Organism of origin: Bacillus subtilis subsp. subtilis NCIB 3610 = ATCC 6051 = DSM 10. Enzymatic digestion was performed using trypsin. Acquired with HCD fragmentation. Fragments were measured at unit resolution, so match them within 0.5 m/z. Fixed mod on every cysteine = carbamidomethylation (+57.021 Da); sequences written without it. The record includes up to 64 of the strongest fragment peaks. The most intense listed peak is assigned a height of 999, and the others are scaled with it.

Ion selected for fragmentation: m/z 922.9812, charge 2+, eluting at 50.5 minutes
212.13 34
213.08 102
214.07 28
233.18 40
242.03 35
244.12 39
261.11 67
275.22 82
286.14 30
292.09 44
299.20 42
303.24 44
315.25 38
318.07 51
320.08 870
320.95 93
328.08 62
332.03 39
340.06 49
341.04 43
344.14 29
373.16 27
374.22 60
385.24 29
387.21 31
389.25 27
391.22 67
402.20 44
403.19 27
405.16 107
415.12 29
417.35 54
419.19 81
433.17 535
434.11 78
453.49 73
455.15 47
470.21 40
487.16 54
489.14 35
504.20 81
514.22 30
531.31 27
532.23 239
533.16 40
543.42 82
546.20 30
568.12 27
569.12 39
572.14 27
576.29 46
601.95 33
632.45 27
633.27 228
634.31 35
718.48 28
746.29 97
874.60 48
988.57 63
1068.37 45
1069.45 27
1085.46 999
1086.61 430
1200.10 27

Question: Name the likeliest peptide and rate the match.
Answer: DGFIVIDPNQIGSSVQR - 0.99

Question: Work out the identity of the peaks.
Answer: 286.14 y2-NH3, 292.09 a3, 303.24 y2, 320.08 b3, 385.24 y3-NH3, 402.20 y3, 405.16 a4, 415.12 b4-H2O, 433.17 b4, 434.11 b4 isotope, 489.14 y4, 504.20 a5, 514.22 b5-H2O, 532.23 b5, 533.16 b5 isotope, 543.42 y10^2, 576.29 y5, 633.27 y6, 634.31 y6 isotope, 746.29 y7, 988.57 y9, 1085.46 y10, 1086.61 y10 isotope

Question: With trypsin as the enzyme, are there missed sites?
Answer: Zero missed sites.

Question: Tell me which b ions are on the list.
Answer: b3, b4 and b5.